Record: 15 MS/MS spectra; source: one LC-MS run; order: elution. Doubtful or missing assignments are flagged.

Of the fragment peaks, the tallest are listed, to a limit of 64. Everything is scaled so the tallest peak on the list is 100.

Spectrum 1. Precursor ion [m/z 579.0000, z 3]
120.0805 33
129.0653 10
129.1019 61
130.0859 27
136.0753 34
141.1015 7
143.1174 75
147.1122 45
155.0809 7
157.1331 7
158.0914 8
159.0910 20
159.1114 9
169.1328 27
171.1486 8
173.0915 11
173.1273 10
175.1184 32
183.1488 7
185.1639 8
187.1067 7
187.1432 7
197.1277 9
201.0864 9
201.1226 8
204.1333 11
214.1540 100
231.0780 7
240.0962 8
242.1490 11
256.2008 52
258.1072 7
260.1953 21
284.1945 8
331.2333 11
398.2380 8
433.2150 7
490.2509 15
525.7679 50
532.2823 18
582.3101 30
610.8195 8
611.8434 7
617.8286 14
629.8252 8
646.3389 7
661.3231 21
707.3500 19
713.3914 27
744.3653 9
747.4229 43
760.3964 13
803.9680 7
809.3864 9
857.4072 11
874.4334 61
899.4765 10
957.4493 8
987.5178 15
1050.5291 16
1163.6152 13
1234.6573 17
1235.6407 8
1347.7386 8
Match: (cam)-AIGTIHREDVAALAIK (fairly high, 85%) or something else (very low, 15%)
Modified residues: carbamidomethylation on the N-terminus
Monoisotopic mass: 1733.9788 Da
Precursor mass error: -0.4 ppm
Protein: NAD(P)-binding domain-containing protein (PHATRDRAFT_26382, B7FVE3)
Position in protein: 218-233
Peak labels:
ion	m/z
y1	147.1122
y2	260.1953
y3	331.2333
y11^2	611.8434
y14^2	747.4229
y15^2	803.9680
b1	129.0653
b2	242.1490
b9	1050.5291
b9^2	525.7679
b11^2	610.8195
b12^2	646.3389
y1-18	129.1019
y1-17	130.0859
a2	214.1540

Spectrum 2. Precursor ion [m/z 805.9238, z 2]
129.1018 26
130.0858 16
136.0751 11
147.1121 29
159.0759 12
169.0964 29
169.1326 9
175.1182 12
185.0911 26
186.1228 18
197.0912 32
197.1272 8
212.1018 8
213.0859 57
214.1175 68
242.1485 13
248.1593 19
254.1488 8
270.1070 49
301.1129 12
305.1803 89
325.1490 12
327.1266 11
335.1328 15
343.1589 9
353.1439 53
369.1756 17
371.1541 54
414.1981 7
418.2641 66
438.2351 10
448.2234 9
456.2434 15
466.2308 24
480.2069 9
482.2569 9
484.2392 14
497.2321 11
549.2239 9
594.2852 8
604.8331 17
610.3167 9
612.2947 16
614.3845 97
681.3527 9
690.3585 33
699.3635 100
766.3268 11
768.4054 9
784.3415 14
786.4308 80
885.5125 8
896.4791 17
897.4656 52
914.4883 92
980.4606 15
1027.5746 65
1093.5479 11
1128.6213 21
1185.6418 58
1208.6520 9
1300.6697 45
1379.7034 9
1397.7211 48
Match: VNPDGTIQD(cam)PVLGTK (fairly high, 90%)
Modified residues: carbamidomethylation on D9
Monoisotopic mass: 1609.8312 Da
Precursor mass error: +1.2 ppm
Protein: Rieske domain-containing protein (PTTT1_LOCUS2448, A0A8J9X0V7)
Position in protein: 55-69
Peak labels:
ion	m/z
y1	147.1121
y2	248.1593
y3	305.1803
y4	418.2641
y6	614.3845
y7	786.4308
y8	914.4883
y9	1027.5746
y10	1128.6213
y11	1185.6418
y12	1300.6697
y13	1397.7211
y13^2	699.3635
b2	214.1175
y1-18	129.1018
y1-17	130.0858
y8-18	896.4791
y8-17	897.4656
y13-18	1379.7034
y13-18^2	690.3585
b2-17	197.0912
a2	186.1228
GT internal	159.0759
PV-28 internal	169.1326
PD-28 internal	185.0911
PV internal	197.1272
NP internal	212.1018
PD internal	213.0859
IQ internal	242.1485
D(cam)P internal	270.1070
QD(cam) internal	301.1129
NPD internal	327.1266
D(cam)PV internal	369.1756
PDGT internal	371.1541
IQD(cam) internal	414.1981
D(cam)PVL internal	482.2569
PDGTI internal	484.2392
QD(cam)PV internal	497.2321
PDGTIQ internal	612.2947

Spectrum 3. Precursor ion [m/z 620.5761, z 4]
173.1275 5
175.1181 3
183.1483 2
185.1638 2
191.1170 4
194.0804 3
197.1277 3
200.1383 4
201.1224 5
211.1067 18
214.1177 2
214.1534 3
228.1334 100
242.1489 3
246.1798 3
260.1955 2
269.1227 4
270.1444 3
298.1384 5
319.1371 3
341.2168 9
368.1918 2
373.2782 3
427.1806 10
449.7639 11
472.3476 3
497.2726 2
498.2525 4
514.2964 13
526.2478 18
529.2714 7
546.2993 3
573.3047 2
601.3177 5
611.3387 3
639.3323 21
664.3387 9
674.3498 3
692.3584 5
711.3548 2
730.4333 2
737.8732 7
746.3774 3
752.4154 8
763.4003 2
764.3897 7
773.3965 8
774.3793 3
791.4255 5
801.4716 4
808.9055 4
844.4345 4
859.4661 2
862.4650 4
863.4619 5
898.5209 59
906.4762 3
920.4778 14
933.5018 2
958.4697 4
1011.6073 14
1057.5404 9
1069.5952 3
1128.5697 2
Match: ISDKFTVAAAFGNVHGVYSPGNVK via the M+1 peak (high, 99%)
Modified residues: none
Monoisotopic mass: 2477.2703 Da
Protein: fructose-bisphosphate aldolase (FbaC2, Q84X64)
Position in protein: 268-291
Peak labels:
ion	m/z
y2	246.1798
y5	514.2964
y7	764.3897
y8	863.4619
y9	920.4778
y10	1057.5404
y10^2	529.2714
y13^2	664.3387
y14^2	737.8732
y15^2	773.3965
y16^2	808.9055
y17^2	844.4345
b2	201.1224
b6	692.3584
b7	791.4255
b8	862.4650
b9	933.5018
y5-17	497.2726
y7-18	746.3774
b3-18	298.1384
b5-18	573.3047
b6-18	674.3498
a2	173.1275
AAA internal	214.1177
VAA internal	242.1489
PGN internal	269.1227
FGN internal	319.1371
PGNV internal	368.1918

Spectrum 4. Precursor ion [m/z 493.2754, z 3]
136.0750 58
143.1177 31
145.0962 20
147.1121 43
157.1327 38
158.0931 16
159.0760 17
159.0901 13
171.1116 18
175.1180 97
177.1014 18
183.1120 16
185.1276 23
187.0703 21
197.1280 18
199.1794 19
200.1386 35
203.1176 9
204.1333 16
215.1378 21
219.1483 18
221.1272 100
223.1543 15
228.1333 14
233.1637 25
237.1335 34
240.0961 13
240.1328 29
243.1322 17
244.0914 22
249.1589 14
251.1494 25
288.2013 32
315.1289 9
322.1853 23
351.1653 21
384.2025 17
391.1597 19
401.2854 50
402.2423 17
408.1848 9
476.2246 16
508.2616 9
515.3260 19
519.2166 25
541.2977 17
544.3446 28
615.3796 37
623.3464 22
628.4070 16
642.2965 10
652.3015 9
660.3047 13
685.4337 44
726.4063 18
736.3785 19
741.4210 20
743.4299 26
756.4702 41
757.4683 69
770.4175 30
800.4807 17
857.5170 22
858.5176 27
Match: FGGEQVTAGNILIR via the M+3 peak (high, 99%)
Modified residues: none
Monoisotopic mass: 1473.7940 Da
Protein: Large ribosomal subunit protein bL27c (rpl27, A0T0G4)
Position in protein: 26-39
Peak labels:
ion	m/z
y1	175.1180
y2	288.2013
y3	401.2854
y5	628.4070
y6	685.4337
y7	756.4702
y8	857.5170
b4	391.1597
b5	519.2166
y1-17	158.0931
a2	177.1014
GGE internal	244.0914
GEQ internal	315.1289
y7 isotope	757.4683
y8 isotope	858.5176

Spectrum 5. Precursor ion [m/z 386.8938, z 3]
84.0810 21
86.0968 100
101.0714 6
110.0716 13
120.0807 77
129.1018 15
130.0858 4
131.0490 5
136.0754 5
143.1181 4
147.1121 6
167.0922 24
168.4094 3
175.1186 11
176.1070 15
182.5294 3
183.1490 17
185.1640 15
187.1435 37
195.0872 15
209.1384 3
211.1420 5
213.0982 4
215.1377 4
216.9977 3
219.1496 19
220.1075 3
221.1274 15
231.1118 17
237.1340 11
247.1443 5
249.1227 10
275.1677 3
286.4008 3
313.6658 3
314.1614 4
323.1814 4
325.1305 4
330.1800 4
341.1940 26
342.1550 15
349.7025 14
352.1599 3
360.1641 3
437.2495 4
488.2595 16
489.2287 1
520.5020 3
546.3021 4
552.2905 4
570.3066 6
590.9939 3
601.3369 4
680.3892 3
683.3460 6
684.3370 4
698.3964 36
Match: VFTIPIFH(cam)K (medium, 75%) or something else (very low, 25%)
Peak labels:
ion	m/z
y1	147.1121
y2	341.1940
y3	488.2595
y4	601.3369
y5	698.3964
y5^2	349.7025
b2	247.1443
y1-18	129.1018
y1-17	130.0858
y2-18	323.1814
b3-18	330.1800
a2	219.1496
IP-28 internal	183.1490
TI-28 internal	187.1435
IP internal	211.1420
TI internal	215.1377
FT-28 internal	221.1274
FT-18 internal	231.1118
FT internal	249.1227
FH(cam)-28 internal	314.1614
FH(cam) internal	342.1550
PIFH(cam) internal	552.2905
imm. K-17	84.0810
imm. L/I	86.0968
imm. H	110.0716
imm. F	120.0807

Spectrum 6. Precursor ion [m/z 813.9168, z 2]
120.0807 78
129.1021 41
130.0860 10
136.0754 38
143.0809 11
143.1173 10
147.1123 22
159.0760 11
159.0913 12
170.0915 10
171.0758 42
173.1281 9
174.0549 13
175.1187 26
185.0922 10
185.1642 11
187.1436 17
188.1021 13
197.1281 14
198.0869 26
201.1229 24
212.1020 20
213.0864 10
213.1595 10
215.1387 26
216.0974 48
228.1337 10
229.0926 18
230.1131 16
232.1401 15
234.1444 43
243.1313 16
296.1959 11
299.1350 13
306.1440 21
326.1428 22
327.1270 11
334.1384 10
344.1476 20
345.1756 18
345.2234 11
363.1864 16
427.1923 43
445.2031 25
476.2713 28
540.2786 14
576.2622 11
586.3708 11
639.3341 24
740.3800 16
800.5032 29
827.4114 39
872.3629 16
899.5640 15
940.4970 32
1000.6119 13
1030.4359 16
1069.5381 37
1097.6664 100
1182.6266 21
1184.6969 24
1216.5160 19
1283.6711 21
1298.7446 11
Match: (cam)-ASQTLELSTYLESK (medium, 70%) or something else (very low, 30%)
Peak labels:
ion	m/z
y1	147.1123
y2	234.1444
y3	363.1864
y4	476.2713
y5	639.3341
y6	740.3800
y7	827.4114
y8	940.4970
y9	1069.5381
y10	1182.6266
y11	1283.6711
b2	216.0974
b4	445.2031
y1-18	129.1021
y1-17	130.0860
y3-18	345.1756
b2-18	198.0869
b3-18	326.1428
b3-17	327.1270
b4-18	427.1923
b5-18	540.2786
a2	188.1021
LS-28 internal	173.1281
TL-28 internal	187.1436
TL-18 internal	197.1281
LS internal	201.1229
QT-18 internal	212.1020
TL internal	215.1387
QT internal	230.1131
LE internal	243.1313
imm. Y	136.0754

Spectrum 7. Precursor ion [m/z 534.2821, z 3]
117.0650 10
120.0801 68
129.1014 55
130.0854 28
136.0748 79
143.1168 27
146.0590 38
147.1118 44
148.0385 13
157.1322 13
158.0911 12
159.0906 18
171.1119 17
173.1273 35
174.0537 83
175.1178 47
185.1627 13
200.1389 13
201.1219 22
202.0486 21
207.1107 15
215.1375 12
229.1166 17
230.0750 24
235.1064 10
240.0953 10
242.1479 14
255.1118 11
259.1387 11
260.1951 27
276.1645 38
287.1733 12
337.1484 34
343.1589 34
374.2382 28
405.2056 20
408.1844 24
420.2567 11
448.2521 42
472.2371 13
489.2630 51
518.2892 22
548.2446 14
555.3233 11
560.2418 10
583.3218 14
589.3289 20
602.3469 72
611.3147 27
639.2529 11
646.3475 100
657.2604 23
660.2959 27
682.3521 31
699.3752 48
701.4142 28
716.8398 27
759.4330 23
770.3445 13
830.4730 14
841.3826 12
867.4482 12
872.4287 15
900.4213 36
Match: EPQAC(cam)ALAIGALETR via the M+1 peak (fairly high, 90%)
Modified residues: carbamidomethylation on C5
Monoisotopic mass: 1598.8086 Da
Protein: Dihydrolipoamide acetyltransferase component of pyruvate dehydrogenase complex (DHLTA_1, B7FP61)
Position in protein: 424-438
Peak labels:
ion	m/z
y1	175.1178
y2	276.1645
y3	405.2056
y4	518.2892
y5	589.3289
y6	646.3475
y7	759.4330
y8	830.4730
b6	657.2604
b7	770.3445
b8	841.3826
y1-17	158.0911
y2-17	259.1387
b3-18	337.1484
b4-18	408.1844
b6-18	639.2529
AIG internal	242.1479

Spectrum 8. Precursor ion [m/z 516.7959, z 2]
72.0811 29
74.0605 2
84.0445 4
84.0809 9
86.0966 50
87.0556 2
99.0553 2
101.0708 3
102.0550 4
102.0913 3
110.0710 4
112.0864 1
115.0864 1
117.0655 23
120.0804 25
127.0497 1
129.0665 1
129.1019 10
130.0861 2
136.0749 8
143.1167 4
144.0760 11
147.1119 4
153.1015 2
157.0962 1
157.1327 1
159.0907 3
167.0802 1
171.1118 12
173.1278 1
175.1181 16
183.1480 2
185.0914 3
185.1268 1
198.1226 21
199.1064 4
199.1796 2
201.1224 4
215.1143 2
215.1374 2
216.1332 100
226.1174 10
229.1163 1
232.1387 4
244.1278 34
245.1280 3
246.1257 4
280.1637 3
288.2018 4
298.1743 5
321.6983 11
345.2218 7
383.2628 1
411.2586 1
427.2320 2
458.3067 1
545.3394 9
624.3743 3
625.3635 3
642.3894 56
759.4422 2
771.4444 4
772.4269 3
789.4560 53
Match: (cam)-SVFPSLIGR (medium, 65%) or something else (very low, 35%)
Peak labels:
ion	m/z
y1	175.1181
y2	232.1387
y3	345.2218
y4	458.3067
y5	545.3394
y6	642.3894
y6^2	321.6983
y7	789.4560
b2	244.1278
y2-17	215.1143
y6-18	624.3743
y6-17	625.3635
y7-18	771.4444
y7-17	772.4269
b2-18	226.1174
a1	117.0655
a2	216.1332
IG-28 internal	143.1167
PS-28 internal	157.0962
PS-18 internal	167.0802
IG internal	171.1118
SL-28 internal	173.1278
PS internal	185.0914
SL internal	201.1224
FP internal	245.1280
PSL-18 internal	280.1637
PSL internal	298.1743
PSLI internal	411.2586
imm. V	72.0811
imm. L/I	86.0966
imm. R-17	112.0864
imm. F	120.0804

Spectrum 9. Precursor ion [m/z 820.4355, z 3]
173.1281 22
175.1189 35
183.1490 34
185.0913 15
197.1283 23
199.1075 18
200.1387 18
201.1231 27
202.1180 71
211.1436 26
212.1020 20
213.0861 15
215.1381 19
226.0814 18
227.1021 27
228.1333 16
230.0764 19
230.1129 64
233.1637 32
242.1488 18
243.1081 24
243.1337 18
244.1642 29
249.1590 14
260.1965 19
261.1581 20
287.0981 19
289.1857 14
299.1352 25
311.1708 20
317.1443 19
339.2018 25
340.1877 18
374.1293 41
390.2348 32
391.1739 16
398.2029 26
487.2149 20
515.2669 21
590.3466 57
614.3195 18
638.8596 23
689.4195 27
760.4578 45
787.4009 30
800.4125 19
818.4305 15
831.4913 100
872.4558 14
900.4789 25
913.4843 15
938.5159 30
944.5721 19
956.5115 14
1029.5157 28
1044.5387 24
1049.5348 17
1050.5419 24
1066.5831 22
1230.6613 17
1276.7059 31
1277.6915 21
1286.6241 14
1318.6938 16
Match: (cam)-TASVKDQIELSGNDIAAVSLTAAK (medium, 75%) or something else (very low, 25%)
Peak labels:
ion	m/z
y3	289.1857
y4	390.2348
y6	590.3466
y7	689.4195
y8	760.4578
y9	831.4913
y10	944.5721
y13	1230.6613
b2	230.1129
b3	317.1443
b7	787.4009
b8	900.4789
b9	1029.5157
b9^2	515.2669
y2-18	200.1387
y2-17	201.1231
b2-18	212.1020
b3-18	299.1352
b4-18	398.2029
a2	202.1180
LT-18 internal	197.1283
LT internal	215.1381
ND internal	230.0764
QI internal	242.1488
IE internal	243.1337
GND internal	287.0981
SGND internal	374.1293

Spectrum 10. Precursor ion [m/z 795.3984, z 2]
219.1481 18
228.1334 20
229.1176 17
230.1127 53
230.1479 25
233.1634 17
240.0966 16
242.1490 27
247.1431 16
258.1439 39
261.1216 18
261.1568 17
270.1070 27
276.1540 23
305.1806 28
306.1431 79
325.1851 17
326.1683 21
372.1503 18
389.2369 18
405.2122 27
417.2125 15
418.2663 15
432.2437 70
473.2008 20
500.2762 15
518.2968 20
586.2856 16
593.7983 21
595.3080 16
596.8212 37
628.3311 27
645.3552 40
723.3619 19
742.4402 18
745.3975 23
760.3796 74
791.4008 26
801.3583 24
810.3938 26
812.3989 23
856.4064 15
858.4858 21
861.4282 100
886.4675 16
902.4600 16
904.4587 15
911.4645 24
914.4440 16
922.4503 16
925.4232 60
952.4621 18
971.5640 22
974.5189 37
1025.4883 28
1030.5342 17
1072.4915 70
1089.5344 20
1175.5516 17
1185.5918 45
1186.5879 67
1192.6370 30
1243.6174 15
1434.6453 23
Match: SAFVLFN(deam)SGAYPTSK (high, 99%)
Modified residues: deamidation on N7
Monoisotopic mass: 1588.7773 Da
Precursor mass error: +3.1 ppm
Protein: Photosystem II Psb31 protein domain-containing protein (PTTT1_LOCUS8987, A0A8J9SXJ5)
Position in protein: 73-87
Peak labels:
ion	m/z
y4	432.2437
y5	595.3080
y7	723.3619
y8	810.3938
y9	925.4232
y10	1072.4915
b3	306.1431
b4	405.2122
b5	518.2968

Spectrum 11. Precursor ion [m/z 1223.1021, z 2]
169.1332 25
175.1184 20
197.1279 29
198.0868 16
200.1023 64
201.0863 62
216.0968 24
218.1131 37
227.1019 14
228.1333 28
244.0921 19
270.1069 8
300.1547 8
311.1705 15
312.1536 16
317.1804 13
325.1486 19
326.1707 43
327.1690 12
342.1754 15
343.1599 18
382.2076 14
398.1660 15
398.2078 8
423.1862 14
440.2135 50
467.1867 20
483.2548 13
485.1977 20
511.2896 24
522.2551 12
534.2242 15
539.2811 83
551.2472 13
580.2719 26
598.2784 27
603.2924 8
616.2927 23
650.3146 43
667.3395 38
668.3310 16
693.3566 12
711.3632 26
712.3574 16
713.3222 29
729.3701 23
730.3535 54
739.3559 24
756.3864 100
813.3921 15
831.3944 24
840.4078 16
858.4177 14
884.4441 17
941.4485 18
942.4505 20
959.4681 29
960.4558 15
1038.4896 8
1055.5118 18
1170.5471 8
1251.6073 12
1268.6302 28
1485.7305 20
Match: EASQSLLETPVNAGYQPVENVQA via the M+1 peak (fairly high, 90%)
Modified residues: none
Monoisotopic mass: 2443.1867 Da
Protein: Uncharacterized protein (PTTT1_LOCUS15139, A0A8J9X3C3)
Position in protein: 153-175
Peak labels:
ion	m/z
y2	218.1131
y3	317.1804
y7	756.3864
y8	884.4441
y14	1485.7305
b2	201.0863
b6	616.2927
b7	729.3701
b8	858.4177
b9	959.4681
y2-18	200.1023
y3-17	300.1547
y7-17	739.3559
b3-18	270.1069
b4-18	398.1660
b5-18	485.1977
b6-18	598.2784
b7-18	711.3632
b8-18	840.4078
b9-18	941.4485
b12-18	1251.6073
PVN internal	311.1705
VEN-18 internal	325.1486
PVE internal	326.1707
NVQ internal	342.1754
VEN internal	343.1599
PVNA internal	382.2076
PVEN internal	440.2135
PVENV internal	539.2811
PVENVQ internal	667.3395
b9-18 isotope	942.4505

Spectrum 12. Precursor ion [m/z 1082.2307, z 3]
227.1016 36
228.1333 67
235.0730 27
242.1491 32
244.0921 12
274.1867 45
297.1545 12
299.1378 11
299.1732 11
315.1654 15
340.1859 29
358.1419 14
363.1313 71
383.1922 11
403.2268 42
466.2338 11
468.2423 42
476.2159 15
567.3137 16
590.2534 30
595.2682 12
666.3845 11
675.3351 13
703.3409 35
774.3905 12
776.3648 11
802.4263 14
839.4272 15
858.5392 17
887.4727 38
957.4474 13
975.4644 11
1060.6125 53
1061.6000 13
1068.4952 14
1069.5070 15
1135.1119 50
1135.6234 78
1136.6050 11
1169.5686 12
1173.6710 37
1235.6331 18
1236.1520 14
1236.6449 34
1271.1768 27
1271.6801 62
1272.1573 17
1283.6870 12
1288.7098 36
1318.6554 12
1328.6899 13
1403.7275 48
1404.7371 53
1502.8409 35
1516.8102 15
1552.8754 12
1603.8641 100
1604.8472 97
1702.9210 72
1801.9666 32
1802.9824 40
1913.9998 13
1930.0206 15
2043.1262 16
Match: NISM(ox)QIASNPEIQVVSLDDISDLTKIEVR via the M+1 peak (high, 98%)
Modified residues: oxidation on M4
Monoisotopic mass: 3242.6704 Da
Protein: Elongation factor Ts, chloroplastic (tsf, Q9TK50)
Position in protein: 98-126
Peak labels:
ion	m/z
y2	274.1867
y3	403.2268
y7	858.5392
y9	1060.6125
y10	1173.6710
y11	1288.7098
y12	1403.7275
y13	1516.8102
y14	1603.8641
y14^2	802.4263
y15	1702.9210
y16	1801.9666
y17	1930.0206
y18	2043.1262
y20^2	1135.1119
y22^2	1235.6331
y23^2	1271.1768
b2	228.1333
b3	315.1654
b5	590.2534
b6	703.3409
b7	774.3905
b9	975.4644
y11-17	1271.6801
b3-18	297.1545
b9-18	957.4474
PE internal	227.1016
SM(ox) internal	235.0730
QI internal	242.1491
PEI internal	340.1859
SM(ox)Q internal	363.1313
PEIQ internal	468.2423
ISM(ox)Q internal	476.2159
PEIQV internal	567.3137
y20^2 isotope	1135.6234
y12 isotope	1404.7371
y16 isotope	1802.9824

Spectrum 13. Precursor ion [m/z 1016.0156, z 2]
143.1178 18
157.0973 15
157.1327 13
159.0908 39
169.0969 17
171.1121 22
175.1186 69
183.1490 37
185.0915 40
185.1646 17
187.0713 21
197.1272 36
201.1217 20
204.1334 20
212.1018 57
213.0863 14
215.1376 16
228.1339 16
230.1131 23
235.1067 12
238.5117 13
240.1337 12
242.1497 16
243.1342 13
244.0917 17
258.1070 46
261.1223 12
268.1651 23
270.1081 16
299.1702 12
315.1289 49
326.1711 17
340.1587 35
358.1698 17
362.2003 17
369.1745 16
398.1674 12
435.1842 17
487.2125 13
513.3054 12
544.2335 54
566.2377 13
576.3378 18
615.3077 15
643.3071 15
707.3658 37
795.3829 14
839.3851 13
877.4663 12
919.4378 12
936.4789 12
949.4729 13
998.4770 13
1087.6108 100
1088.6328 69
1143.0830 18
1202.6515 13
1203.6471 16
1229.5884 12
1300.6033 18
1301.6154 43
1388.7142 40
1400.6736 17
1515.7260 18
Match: (cam)-ATQEGVWDPLGLMTLGTGK (medium, 75%) or something else (very low, 25%)
Peak labels:
ion	m/z
y2	204.1334
y4	362.2003
y6	576.3378
y7	707.3658
y9	877.4663
y11	1087.6108
y12	1202.6515
y13	1388.7142
b2	230.1131
b3	358.1698
b4	487.2125
b5	544.2335
b6	643.3071
b2-18	212.1018
b3-18	340.1587
a6	615.3077
PLG internal	268.1651
QEG internal	315.1289
DPL internal	326.1711
imm. W	159.0908
y12 isotope	1203.6471

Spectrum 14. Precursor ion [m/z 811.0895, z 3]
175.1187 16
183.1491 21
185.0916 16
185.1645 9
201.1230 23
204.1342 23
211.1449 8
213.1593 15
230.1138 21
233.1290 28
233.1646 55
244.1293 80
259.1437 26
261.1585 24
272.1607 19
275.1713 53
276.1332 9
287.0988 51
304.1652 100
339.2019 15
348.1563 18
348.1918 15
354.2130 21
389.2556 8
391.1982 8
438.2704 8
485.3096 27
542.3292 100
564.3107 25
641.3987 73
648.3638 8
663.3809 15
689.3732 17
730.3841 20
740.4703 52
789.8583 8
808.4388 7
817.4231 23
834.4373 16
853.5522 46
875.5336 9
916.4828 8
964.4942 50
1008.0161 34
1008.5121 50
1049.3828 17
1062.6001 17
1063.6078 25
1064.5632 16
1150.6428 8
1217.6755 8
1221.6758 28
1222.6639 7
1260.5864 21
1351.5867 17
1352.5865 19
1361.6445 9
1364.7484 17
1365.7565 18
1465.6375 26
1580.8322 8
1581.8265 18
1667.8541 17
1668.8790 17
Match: GVFISPYSSEFDNILVVGPIAGK, carrying a sodium ion in place of a proton (+21.982 Da) at an undetermined site (fairly high, 90%)
Protein: Cytochrome f (petA, A0T0C9)
Position in protein: 129-151
Peak labels:
ion	m/z
y2	204.1342
y3	275.1713
y5	485.3096
y6	542.3292
y7	641.3987
y8	740.4703
y9	853.5522
y12	1217.6755
y13	1364.7484
y15	1580.8322
y16	1667.8541
y16^2	834.4373
y18^2	964.4942
y19^2	1008.0161
y20^2	1064.5632
b3	304.1652
b12	1351.5867
b13	1465.6375
PI-28 internal	183.1491
SP internal	185.0916
LV-28 internal	185.1645
IS internal	201.1230
PI internal	211.1449
LV internal	213.1593
FI-28 internal	233.1646
FI internal	261.1585
GPIA internal	339.2019
SPY internal	348.1563
FIS internal	348.1918
y19^2 isotope	1008.5121
b12 isotope	1352.5865
y13 isotope	1365.7565

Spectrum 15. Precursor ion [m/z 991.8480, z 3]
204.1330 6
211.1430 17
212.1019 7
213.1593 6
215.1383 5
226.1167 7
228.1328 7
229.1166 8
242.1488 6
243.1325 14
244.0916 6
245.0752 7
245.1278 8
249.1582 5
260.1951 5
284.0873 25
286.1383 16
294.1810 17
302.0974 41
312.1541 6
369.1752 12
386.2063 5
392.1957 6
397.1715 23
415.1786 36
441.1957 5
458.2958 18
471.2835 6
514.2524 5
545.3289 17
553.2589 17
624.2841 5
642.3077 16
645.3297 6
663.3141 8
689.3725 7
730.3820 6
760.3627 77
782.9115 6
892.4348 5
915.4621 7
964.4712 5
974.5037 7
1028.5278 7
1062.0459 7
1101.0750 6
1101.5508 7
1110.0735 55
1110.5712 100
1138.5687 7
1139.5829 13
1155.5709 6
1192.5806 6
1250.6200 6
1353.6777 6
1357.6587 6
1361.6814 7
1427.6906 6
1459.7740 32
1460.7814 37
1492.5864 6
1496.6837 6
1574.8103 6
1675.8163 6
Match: (cam)-EDLVGAIPPVGFFDPLGFADKADSPTLK (very low, 25%) or ED(cam)LVGAIPPVGFFDPLGFADKADSPTLK (very low, 5%) or E(cam)DLVGAIPPVGFFDPLGFADKADSPTLK (very low, 5%) or something else (medium, 65%)
The site of the modification is ambiguous.
Peak labels, taking the likeliest candidate:
ion	m/z
y2	260.1951
y4	458.2958
y5	545.3289
y9	974.5037
y14	1459.7740
y14^2	730.3820
y15	1574.8103
y21^2	1110.0735
b2	302.0974
b3	415.1786
b4	514.2524
b6	642.3077
b26^2	1357.6587
y10-17	1028.5278
y21-18^2	1101.0750
y21-17^2	1101.5508
b2-18	284.0873
b3-18	397.1715
b5-18	553.2589
VGA internal	228.1328
GAI internal	242.1488
SPT internal	286.1383
PPV internal	294.1810
PVGFFD internal	663.3141
y21^2 isotope	1110.5712
y14 isotope	1460.7814

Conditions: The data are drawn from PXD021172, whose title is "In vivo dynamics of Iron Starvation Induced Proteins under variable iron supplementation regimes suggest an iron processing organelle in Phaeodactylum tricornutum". The sample comes from Phaeodactylum tricornutum. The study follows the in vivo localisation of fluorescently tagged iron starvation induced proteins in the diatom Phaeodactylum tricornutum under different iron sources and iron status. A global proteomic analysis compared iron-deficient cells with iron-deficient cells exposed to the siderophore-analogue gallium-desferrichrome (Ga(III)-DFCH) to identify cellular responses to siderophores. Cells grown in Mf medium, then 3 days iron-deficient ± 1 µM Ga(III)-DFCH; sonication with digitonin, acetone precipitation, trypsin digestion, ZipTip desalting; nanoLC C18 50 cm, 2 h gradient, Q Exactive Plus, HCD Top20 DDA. Recorded for this sample: material: cells. Digested with trypsin. The peptides were measured on Q Exactive Plus.